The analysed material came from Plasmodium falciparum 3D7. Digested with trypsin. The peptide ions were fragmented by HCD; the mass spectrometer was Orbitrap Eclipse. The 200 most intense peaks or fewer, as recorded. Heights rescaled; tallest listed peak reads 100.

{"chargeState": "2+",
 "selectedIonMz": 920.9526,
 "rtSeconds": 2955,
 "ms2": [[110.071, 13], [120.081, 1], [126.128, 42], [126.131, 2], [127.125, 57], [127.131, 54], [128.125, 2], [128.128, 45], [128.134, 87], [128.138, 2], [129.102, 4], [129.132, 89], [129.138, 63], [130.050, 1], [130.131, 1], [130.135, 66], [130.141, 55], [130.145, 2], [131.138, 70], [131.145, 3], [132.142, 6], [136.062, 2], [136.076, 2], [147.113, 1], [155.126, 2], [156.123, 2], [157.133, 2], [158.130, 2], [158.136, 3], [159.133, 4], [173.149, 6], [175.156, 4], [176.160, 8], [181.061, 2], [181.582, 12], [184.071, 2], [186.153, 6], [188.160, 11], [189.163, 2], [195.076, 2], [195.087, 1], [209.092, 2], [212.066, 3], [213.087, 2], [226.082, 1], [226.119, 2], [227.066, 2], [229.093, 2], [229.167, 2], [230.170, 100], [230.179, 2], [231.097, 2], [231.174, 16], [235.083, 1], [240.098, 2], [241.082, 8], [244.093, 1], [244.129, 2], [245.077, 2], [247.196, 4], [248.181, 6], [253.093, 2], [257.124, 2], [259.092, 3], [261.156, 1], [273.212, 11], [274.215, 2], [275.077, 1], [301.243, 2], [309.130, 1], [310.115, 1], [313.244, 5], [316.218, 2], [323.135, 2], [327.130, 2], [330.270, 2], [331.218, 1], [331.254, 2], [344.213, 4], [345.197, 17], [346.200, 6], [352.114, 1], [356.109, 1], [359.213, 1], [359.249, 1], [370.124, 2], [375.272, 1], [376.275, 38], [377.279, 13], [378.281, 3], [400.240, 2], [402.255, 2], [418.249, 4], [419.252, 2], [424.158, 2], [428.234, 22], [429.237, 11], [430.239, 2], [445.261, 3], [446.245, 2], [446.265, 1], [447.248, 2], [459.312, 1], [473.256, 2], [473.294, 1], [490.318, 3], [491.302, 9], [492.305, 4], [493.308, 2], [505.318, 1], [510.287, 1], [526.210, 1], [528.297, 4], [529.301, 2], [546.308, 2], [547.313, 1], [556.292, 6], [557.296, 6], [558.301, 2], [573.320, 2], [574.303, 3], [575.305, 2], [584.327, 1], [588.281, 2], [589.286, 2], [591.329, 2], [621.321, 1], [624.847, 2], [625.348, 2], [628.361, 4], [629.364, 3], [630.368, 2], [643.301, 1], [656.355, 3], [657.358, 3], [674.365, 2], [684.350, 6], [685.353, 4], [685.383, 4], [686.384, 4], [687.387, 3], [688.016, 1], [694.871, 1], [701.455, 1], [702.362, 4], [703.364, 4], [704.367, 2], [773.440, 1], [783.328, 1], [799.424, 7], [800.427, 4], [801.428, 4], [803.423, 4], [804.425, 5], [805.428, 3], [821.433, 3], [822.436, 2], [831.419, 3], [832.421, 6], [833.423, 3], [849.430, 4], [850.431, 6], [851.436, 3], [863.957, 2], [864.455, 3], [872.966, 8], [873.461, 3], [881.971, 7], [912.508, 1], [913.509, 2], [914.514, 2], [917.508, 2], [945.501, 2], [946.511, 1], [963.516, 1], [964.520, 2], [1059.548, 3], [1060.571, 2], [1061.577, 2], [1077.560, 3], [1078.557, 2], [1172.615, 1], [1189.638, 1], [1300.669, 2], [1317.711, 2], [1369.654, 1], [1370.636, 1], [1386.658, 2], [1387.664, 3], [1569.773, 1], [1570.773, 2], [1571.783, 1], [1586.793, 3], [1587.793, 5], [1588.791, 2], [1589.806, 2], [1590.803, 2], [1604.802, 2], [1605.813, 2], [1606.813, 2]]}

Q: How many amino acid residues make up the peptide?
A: It has 11 residues.

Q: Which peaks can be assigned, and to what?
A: 110.071 imm H; 120.081 imm F; 126.128 reporter ion; 126.131 reporter ion; 127.125 reporter ion; 127.131 reporter ion; 128.125 reporter ion; 128.128 reporter ion; 128.134 reporter ion; 128.138 reporter ion; 129.132 reporter ion; 129.138 reporter ion; 130.131 reporter ion; 130.135 reporter ion; 130.141 reporter ion; 130.145 reporter ion; 131.138 reporter ion; 131.145 reporter ion; 132.142 reporter ion 13C; 230.170 whole tag; 231.174 whole tag 13C; 309.130 int NGH; 310.115 int GHD; 345.197 b1; 346.200 b1 13C; 359.249 y1-NH3; 376.275 y1; 377.279 y1 13C; 378.281 y1 13C2; 424.158 int NGHD; 428.234 b2-H3PO4; 429.237 b2-H3PO4 13C; 430.239 b2-H3PO4 13C2; 473.294 y2-H2O; 491.302 y2; 492.305 y2 13C; 493.308 y2 13C2; 526.210 b2; 556.292 b3-H3PO4; 628.361 y3; 684.350 b4-H3PO4; 685.353 b4-H3PO4 13C; 685.383 y4; 799.424 y5; 800.427 y5 13C; 831.419 b5-H3PO4; 912.508 y6

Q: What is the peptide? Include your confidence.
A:
  [TMT6plex]-DT[Phospho]QQFINGHDK[TMT6plex] [very high]